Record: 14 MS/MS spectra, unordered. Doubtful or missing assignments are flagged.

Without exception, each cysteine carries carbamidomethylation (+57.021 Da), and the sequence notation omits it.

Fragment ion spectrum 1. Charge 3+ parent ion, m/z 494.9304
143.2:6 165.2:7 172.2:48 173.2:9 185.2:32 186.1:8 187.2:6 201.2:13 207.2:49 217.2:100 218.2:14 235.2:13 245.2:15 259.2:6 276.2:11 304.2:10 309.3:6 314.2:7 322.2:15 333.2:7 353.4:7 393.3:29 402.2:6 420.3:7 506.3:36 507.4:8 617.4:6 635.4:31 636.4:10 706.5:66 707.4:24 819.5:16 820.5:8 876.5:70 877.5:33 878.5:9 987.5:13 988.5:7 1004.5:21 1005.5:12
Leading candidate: MLSFQGLAELAHR[Label:13C(6)15N(4)] [almost certain, 99%]
Modified residues: a heavy SILAC label on R13
Molecular formula: C59[13C]6H105N15[15N]4O18S
Monoisotopic mass: 1481.7688 Da
Precursor mass error: +0.4 ppm
Explained intensity: 71%
Stretches of unproven order: M1-L2, S3-F4
Ions assigned:
- y_1, 185.2
- a_2, 217.2
- b_2, 245.2
- a_3 or y_2-H2O, 304.2
- b_3-H2O, 314.2
- y_2, 322.2
- y_3, 393.3
- y_4, 506.3
- y_4 13C, 507.4
- y_5-H2O, 617.4
- y_5, 635.4
- y_5 13C, 636.4
- y_6, 706.5
- y_6 13C, 707.4
- y_7, 819.5
- y_7 13C, 820.5
- y_8, 876.5
- y_8 13C, 877.5
- y_9-NH3, 987.5
- y_9-NH3 13C, 988.5
- y_9, 1004.5
- y_9 13C, 1005.5

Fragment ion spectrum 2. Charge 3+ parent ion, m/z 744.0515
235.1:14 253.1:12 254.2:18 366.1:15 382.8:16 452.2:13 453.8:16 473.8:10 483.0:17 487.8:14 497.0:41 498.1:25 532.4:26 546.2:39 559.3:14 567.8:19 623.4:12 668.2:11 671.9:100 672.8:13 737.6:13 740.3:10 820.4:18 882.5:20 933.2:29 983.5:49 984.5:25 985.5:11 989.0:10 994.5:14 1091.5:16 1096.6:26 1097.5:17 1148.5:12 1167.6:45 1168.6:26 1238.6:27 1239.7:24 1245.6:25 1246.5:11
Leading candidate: no confident match

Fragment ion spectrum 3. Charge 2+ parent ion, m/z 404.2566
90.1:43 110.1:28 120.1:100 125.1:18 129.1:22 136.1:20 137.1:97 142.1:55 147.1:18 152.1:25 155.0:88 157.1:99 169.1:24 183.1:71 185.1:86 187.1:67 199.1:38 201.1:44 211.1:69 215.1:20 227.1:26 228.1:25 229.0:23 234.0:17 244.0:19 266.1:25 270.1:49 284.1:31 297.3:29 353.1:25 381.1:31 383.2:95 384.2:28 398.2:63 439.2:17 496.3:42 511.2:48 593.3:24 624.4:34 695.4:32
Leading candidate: LTPLLDK[Label:13C(6)15N(2)] [almost certain, 99%]
Modified residues: a heavy SILAC label on K7
Molecular formula: C31[13C]6H66N6[15N]2O11
Monoisotopic mass: 806.4993 Da
Precursor mass error: -0.8 ppm
Explained intensity: 33%
Stretches of unproven order: L1-T2
Ions assigned:
- y_1-H2O, 137.1
- y_1, 155.0
- a_2, 187.1
- b_2, 215.1
- y_2, 270.1
- a_3, 284.1
- y_5²⁺, 297.3
- y_3, 383.2
- y_3 13C, 384.2
- y_4, 496.3
- y_5, 593.3

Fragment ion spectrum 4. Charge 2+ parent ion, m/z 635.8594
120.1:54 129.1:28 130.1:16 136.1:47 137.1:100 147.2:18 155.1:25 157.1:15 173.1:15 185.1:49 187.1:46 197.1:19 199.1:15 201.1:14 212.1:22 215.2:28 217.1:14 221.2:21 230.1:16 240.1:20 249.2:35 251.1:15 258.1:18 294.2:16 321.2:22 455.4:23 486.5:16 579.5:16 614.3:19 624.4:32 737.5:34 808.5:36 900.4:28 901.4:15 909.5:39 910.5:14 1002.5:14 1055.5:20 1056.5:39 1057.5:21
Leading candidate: ITFTALSSEK[Label:13C(6)15N(2)]R[Label:13C(6)15N(4)] [almost certain, 99%]
Modified residues: a heavy SILAC label on K10 and a heavy SILAC label on R11
Molecular formula: C43[13C]12H93N9[15N]6O18
Monoisotopic mass: 1269.7048 Da
Precursor mass error: -0.4 ppm
Explained intensity: 45%
Stretches of unproven order: S7-E9
Ions assigned:
- imm(F), 120.1
- y_1, 185.1
- a_2, 187.1
- b_2-H2O, 197.1
- b_2, 215.2
- y_2, 321.2
- y_8²⁺, 455.4
- y_10²⁺, 579.5
- y_5, 624.4
- y_6, 737.5
- y_7, 808.5
- y_8, 909.5
- y_8 13C, 910.5
- y_9, 1056.5
- y_9 13C, 1057.5

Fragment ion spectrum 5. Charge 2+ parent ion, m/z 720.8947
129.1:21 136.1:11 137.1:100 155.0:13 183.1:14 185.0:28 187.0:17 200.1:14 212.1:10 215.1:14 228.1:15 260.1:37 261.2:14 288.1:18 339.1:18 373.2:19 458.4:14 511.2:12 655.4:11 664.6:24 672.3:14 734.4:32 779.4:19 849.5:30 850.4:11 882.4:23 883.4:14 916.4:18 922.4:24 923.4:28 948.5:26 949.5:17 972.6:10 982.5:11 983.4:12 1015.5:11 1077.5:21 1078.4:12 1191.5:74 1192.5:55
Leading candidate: IK[Label:13C(6)15N(2)]NEVDSTLTFR[Label:13C(6)15N(4)] [almost certain, 99%]
Modified residues: a heavy SILAC label on K2 and a heavy SILAC label on R12
Molecular formula: C50[13C]12H103N11[15N]6O21
Monoisotopic mass: 1439.7739 Da
Precursor mass error: +0.6 ppm
Explained intensity: 38%
Stretches of unproven order: S7-F11
Ions assigned:
- y_1, 185.0
- y_11-H2O²⁺, 655.4
- y_11²⁺, 664.6
- y_6, 734.4
- y_7, 849.5
- y_7 13C, 850.4
- y_8, 948.5
- y_8 13C, 949.5
- y_9, 1077.5
- y_9 13C, 1078.4
- y_10, 1191.5
- y_10 13C, 1192.5

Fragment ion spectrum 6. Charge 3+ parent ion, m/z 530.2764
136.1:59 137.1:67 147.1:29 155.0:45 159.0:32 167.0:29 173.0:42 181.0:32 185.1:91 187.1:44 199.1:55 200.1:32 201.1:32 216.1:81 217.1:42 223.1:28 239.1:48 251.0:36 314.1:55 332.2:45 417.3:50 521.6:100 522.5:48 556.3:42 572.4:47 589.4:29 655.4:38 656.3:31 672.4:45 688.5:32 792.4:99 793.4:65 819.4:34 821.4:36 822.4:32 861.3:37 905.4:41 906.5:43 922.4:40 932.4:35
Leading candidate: SQVMTHLHVIEER[Label:13C(6)15N(4)] [almost certain, 99%]
Modified residues: a heavy SILAC label on R13
Molecular formula: C61[13C]6H111N17[15N]4O21S
Monoisotopic mass: 1587.8067 Da
Precursor mass error: +0.4 ppm
Explained intensity: 32%
Stretches of unproven order: S1-Q2, V3-M4, T5-H6, I10-E11
Ions assigned:
- y_1-H2O, 167.0
- y_1, 185.1
- b_2, 216.1
- y_2, 314.1
- y_4, 556.3
- y_9²⁺, 572.4
- y_5, 655.4
- y_6, 792.4
- y_6 13C, 793.4
- y_7, 905.4

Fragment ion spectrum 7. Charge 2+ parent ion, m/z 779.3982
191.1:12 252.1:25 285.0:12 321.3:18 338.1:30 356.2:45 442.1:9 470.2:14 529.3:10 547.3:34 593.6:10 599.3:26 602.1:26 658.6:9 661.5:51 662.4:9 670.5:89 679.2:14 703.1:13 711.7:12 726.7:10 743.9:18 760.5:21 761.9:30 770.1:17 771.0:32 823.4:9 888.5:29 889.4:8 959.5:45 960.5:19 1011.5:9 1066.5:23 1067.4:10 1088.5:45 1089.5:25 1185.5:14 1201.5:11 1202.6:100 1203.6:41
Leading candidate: AFHNEAQVNPER[Label:13C(6)15N(4)]K[Label:13C(6)15N(2)] [almost certain, 99%]
Modified residues: a heavy SILAC label on R12 and a heavy SILAC label on K13
Molecular formula: C54[13C]12H102N16[15N]6O21
Monoisotopic mass: 1556.7815 Da
Precursor mass error: +0.3 ppm
Explained intensity: 76%
Stretches of unproven order: P10-E11, R12-K13
Ions assigned:
- a_2, 191.1
- y_2, 321.3
- b_3-H2O, 338.1
- b_3, 356.2
- a_4, 442.1
- b_4, 470.2
- y_4-H2O, 529.3
- y_4, 547.3
- b_5, 599.3
- y_10²⁺, 602.1
- y_5, 661.5
- y_5 13C, 662.4
- y_11²⁺, 670.5
- y_12²⁺, 743.9
- y_6, 760.5
- y_7, 888.5
- y_7 13C, 889.4
- y_8, 959.5
- y_8 13C, 960.5
- b_9, 1011.5
- y_9, 1088.5
- y_9 13C, 1089.5
- y_10-NH3, 1185.5
- y_10, 1202.6
- y_10 13C, 1203.6

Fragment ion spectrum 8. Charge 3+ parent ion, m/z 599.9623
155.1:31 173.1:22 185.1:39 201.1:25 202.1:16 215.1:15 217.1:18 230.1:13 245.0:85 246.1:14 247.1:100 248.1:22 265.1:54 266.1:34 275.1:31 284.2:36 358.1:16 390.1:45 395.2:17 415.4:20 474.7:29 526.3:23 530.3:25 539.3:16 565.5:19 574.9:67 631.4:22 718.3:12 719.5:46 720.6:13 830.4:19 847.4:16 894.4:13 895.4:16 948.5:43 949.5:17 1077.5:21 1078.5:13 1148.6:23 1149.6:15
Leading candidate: EYDELAETQGK[Label:13C(6)15N(2)]LEEK[Label:13C(6)15N(2)] [almost certain, 99%]
Modified residues: a heavy SILAC label on K11 and a heavy SILAC label on K15
Molecular formula: C64[13C]12H120N14[15N]4O31
Monoisotopic mass: 1796.8651 Da
Precursor mass error: -0.0 ppm
Explained intensity: 57%
Stretches of unproven order: E1-E4, G10-K11, L12-E13
Ions assigned:
- y_1, 155.1
- a_2, 265.1
- b_2-H2O, 275.1
- y_2, 284.2
- b_3-H2O, 390.1
- y_3-H2O, 395.2
- y_7-H2O²⁺ or y_11-H2O³⁺, 415.4
- y_8²⁺, 474.7
- y_4, 526.3
- y_9-H2O²⁺, 530.3
- y_9²⁺, 539.3
- y_10²⁺, 574.9
- y_11²⁺, 631.4
- y_6, 719.5
- y_6 13C, 720.6
- y_7-NH3, 830.4
- y_7, 847.4
- y_8, 948.5
- y_8 13C, 949.5
- y_9, 1077.5
- y_9 13C, 1078.5
- y_10, 1148.6
- y_10 13C, 1149.6

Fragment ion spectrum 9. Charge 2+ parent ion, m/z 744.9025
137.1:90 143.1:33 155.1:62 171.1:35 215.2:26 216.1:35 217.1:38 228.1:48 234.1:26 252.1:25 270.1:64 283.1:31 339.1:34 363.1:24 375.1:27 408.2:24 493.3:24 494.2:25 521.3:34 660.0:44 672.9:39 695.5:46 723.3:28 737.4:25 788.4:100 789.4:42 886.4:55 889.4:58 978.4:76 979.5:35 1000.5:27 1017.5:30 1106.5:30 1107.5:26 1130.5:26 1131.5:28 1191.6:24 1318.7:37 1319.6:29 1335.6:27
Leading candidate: VAGMLQR[Label:13C(6)15N(4)]PDQLDK[Label:13C(6)15N(2)] [almost certain, 99%]
Modified residues: a heavy SILAC label on R7 and a heavy SILAC label on K13
Molecular formula: C50[13C]12H107N13[15N]6O20S
Monoisotopic mass: 1487.7885 Da
Precursor mass error: +1.3 ppm
Explained intensity: 60%
Stretches of unproven order: P8-D9
Ions assigned:
- y_1-H2O, 137.1
- a_2, 143.1
- y_1, 155.1
- b_2, 171.1
- b_3, 228.1
- y_2-H2O, 252.1
- y_2, 270.1
- y_4-H2O, 493.3
- y_4-NH3, 494.2
- y_11²⁺, 660.0
- y_12²⁺, 695.5
- y_6, 723.3
- y_7, 889.4
- b_9, 978.4
- b_9 13C, 979.5
- y_8-NH3, 1000.5
- y_8, 1017.5
- b_10, 1106.5
- b_10 13C, 1107.5
- y_9, 1130.5
- a_11, 1191.6
- y_11, 1318.7
- y_11 13C, 1319.6

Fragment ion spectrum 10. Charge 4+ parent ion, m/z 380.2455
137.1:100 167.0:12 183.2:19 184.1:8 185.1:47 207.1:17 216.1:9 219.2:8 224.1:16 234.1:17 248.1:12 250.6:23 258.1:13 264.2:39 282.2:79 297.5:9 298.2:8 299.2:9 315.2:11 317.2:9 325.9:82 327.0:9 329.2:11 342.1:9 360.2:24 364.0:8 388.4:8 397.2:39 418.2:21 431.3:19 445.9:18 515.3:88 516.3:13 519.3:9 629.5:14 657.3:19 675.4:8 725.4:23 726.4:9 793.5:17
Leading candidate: GR[Label:13C(6)15N(4)]K[Label:13C(6)15N(2)]PAEK[Label:13C(6)15N(2)]PLPK[Label:13C(6)15N(2)]PR[Label:13C(6)15N(4)] [almost certain, 99%]
Modified residues: a heavy SILAC label on R2, a heavy SILAC label on K3, a heavy SILAC label on K7, a heavy SILAC label on K11 and a heavy SILAC label on R13
Molecular formula: C36[13C]30H116N8[15N]14O16
Monoisotopic mass: 1516.9531 Da
Precursor mass error: -0.1 ppm
Explained intensity: 57%
Stretches of unproven order: G1-R2, P4-E6
Ions assigned:
- y_1-H2O, 167.0
- y_1, 185.1
- b_2-NH3, 207.1
- b_2, 224.1
- y_2-H2O, 264.2
- y_2, 282.2
- b_6²⁺, 329.2
- b_3, 360.2
- b_7-H2O²⁺, 388.4
- b_7²⁺, 397.2
- y_3, 418.2
- y_7²⁺, 431.3
- b_8²⁺, 445.9
- y_4, 515.3
- y_4 13C, 516.3
- b_6, 657.3
- y_6, 725.4
- y_6 13C, 726.4
- b_7, 793.5

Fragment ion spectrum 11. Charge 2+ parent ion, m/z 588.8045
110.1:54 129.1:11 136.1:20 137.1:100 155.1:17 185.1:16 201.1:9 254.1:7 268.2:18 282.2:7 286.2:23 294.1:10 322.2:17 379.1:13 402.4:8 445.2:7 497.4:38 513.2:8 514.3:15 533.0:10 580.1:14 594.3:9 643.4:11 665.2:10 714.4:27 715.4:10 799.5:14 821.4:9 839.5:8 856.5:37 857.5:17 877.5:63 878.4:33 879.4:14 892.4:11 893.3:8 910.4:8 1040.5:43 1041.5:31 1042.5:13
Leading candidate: K[Label:13C(6)15N(2)]YYAEVETR[Label:13C(6)15N(4)] [almost certain, 99%]
Modified residues: a heavy SILAC label on K1 and a heavy SILAC label on R9
Molecular formula: C40[13C]12H79N7[15N]6O17
Monoisotopic mass: 1175.5942 Da
Precursor mass error: +0.2 ppm
Explained intensity: 45%
Stretches of unproven order: V6-E7
Ions assigned:
- imm(Y), 136.1
- y_1, 185.1
- y_2-H2O, 268.2
- b_2-H2O, 282.2
- y_2, 286.2
- y_5²⁺, 322.2
- b_3-H2O, 445.2
- y_4, 514.3
- precursor-H2O²⁺, 580.1
- y_5, 643.4
- y_6, 714.4
- y_6 13C, 715.4
- y_7, 877.5
- y_7 13C, 878.4
- y_8, 1040.5
- y_8 13C, 1041.5

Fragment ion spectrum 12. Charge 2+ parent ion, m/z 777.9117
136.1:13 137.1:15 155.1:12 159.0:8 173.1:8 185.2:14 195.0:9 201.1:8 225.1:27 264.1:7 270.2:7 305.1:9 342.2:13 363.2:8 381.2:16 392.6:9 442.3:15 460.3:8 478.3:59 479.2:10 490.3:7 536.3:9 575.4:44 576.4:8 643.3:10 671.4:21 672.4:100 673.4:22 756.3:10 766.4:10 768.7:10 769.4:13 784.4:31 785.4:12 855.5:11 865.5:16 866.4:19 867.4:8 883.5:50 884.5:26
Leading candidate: HSQNGFIVPPPPEK[Label:13C(6)15N(2)] [almost certain, 99%]
Modified residues: a heavy SILAC label on K14
Molecular formula: C65[13C]6H107N17[15N]2O20
Monoisotopic mass: 1553.8082 Da
Precursor mass error: +0.4 ppm
Explained intensity: 74%
Stretches of unproven order: H1-S2, Q3-F6, P12-E13
Ions assigned:
- y_1-H2O, 137.1
- y_1, 155.1
- b_2, 225.1
- y_3-H2O, 363.2
- y_3, 381.2
- y_4-H2O, 460.3
- y_4, 478.3
- y_4 13C, 479.2
- y_5, 575.4
- y_5 13C, 576.4
- a_6, 643.3
- b_6, 671.4
- y_6, 672.4
- y_6 13C, 673.4
- a_7, 756.3
- b_7-H2O, 766.4
- b_7, 784.4
- b_7 13C, 785.4
- a_8, 855.5
- b_8-H2O, 865.5
- b_8-NH3, 866.4
- b_8-NH3 13C, 867.4
- b_8, 883.5

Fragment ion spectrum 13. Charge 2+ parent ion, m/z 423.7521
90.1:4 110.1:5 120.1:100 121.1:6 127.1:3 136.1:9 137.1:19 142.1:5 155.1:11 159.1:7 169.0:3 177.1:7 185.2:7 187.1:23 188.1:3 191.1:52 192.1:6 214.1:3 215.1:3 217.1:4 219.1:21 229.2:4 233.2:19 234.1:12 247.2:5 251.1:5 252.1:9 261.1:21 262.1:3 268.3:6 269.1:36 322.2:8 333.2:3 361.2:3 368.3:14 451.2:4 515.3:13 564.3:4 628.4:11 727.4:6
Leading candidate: AFLFVNK[Label:13C(6)15N(2)] [almost certain, 99%]
Modified residues: a heavy SILAC label on K7
Molecular formula: C36[13C]6H63N7[15N]2O9
Monoisotopic mass: 845.4891 Da
Precursor mass error: +0.7 ppm
Explained intensity: 60%
Stretches of unproven order: A1-F2
Ions assigned:
- imm(F), 120.1
- y_1-H2O, 137.1
- y_1, 155.1
- a_2, 191.1
- b_2, 219.1
- y_2-H2O, 251.1
- y_2-NH3, 252.1
- y_2, 269.1
- y_3, 368.3
- y_4, 515.3
- y_5, 628.4

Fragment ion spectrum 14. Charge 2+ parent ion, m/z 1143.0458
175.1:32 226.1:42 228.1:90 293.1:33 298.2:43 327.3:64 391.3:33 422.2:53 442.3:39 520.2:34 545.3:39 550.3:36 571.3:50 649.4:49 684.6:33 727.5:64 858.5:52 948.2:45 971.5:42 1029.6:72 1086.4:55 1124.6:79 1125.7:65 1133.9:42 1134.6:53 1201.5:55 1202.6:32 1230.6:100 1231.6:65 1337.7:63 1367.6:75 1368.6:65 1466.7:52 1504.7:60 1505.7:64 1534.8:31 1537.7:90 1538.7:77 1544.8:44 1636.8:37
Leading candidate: VQYEEVAEK[Label:13C(6)15N(2)]DDLMGVEDTAK[Label:13C(6)15N(2)] [almost certain, 99%]
Modified residues: a heavy SILAC label on K9 and a heavy SILAC label on K20
Molecular formula: C84[13C]12H153N19[15N]4O38S
Monoisotopic mass: 2284.0752 Da
Precursor mass error: +0.8 ppm
Explained intensity: 55%
Stretches of unproven order: V1-Q2, G14-V15, A19-K20
Ions assigned:
- y_2, 226.1
- b_2, 228.1
- y_3, 327.3
- b_3, 391.3
- y_4, 442.3
- b_4, 520.2
- y_5, 571.3
- b_5, 649.4
- y_7, 727.5
- y_8, 858.5
- y_17²⁺, 948.2
- y_9, 971.5
- y_18²⁺, 1029.6
- y_10, 1086.4
- precursor-H2O²⁺, 1133.9
- y_11, 1201.5
- y_11 13C, 1202.6
- y_12, 1337.7
- y_13, 1466.7
- y_14, 1537.7
- y_14 13C, 1538.7
- y_15, 1636.8

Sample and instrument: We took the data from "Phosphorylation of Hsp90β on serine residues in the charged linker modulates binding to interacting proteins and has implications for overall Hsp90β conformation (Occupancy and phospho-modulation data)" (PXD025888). Source organism: Homo sapiens. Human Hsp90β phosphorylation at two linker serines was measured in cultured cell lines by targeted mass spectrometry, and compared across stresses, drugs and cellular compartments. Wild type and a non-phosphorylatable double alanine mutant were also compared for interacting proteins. Mass spectrometer used: Orbitrap Fusion. Fragments were measured at unit resolution, so match them within 0.5 m/z.